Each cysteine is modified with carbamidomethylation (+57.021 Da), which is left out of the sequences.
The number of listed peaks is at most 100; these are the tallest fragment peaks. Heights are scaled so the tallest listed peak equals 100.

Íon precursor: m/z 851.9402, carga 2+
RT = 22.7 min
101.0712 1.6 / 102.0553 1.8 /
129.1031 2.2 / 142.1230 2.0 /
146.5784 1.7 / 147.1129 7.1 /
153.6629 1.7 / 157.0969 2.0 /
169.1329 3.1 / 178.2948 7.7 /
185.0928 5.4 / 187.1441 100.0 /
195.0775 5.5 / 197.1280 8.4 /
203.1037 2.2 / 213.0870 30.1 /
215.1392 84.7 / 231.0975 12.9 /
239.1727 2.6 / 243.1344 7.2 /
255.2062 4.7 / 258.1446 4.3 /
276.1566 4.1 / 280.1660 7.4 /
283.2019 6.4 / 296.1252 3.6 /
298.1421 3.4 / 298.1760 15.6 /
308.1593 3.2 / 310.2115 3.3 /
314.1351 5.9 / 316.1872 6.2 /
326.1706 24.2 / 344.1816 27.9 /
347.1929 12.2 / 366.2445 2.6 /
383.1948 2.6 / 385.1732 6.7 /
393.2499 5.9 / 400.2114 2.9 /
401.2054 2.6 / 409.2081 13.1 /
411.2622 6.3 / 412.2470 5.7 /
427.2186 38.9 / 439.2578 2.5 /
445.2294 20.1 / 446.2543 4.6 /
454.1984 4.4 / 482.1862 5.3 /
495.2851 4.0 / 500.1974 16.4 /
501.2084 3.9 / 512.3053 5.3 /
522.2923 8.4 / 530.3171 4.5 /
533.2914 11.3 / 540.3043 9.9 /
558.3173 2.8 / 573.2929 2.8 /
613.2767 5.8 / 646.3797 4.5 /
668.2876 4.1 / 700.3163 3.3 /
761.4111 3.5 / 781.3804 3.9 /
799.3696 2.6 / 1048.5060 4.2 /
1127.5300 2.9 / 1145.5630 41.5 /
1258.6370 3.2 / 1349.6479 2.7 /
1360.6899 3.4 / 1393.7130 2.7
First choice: TLETLPSEADLSVAEK, 99%
Modified residues: none
Theoretical neutral mass: 1701.8673 Da
Bond coverage: 12 of 15
Precursor neutral mass: 1701.866 Da
Peaks accounted for: {"102.0553": "imm E", "129.1031": "y1-H2O", "147.1129": "y1", "157.0969": "int PS-CO", "185.0928": "int PS", "187.1441": "a2", "197.1280": "b2-H2O", "203.1037": "int ET-CO", "213.0870": "int ET-H2O", "215.1392": "b2", "231.0975": "int ET", "243.1344": "int LE", "258.1446": "y2-H2O", "276.1566": "y2", "280.1660": "int LPS-H2O", "296.1252": "int PSE-H2O", "298.1760": "int LPS", "314.1351": "int PSE", "316.1872": "a3", "326.1706": "b3-H2O", "344.1816": "b3", "347.1929": "y3", "385.1732": "int PSEA", "427.2186": "b4-H2O", "445.2294": "b4", "446.2543": "y4", "500.1974": "int PSEAD", "530.3171": "a5", "533.2914": "y5", "540.3043": "b5-H2O", "558.3173": "b5", "573.2929": "y11 2+", "646.3797": "y6", "761.4111": "y7", "1048.5060": "y10", "1145.5630": "y11", "1258.6370": "y12"}

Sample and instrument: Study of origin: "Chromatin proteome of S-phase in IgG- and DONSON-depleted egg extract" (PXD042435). Species sampled: Xenopus laevis. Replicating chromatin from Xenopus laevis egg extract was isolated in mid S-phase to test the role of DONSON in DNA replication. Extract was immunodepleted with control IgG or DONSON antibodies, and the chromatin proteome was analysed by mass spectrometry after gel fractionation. The sample: material: egg extract replicating chromatin; fraction: band 03. Proteins were subjected to digestion with trypsin. The instrument used was Orbitrap Fusion Lumos.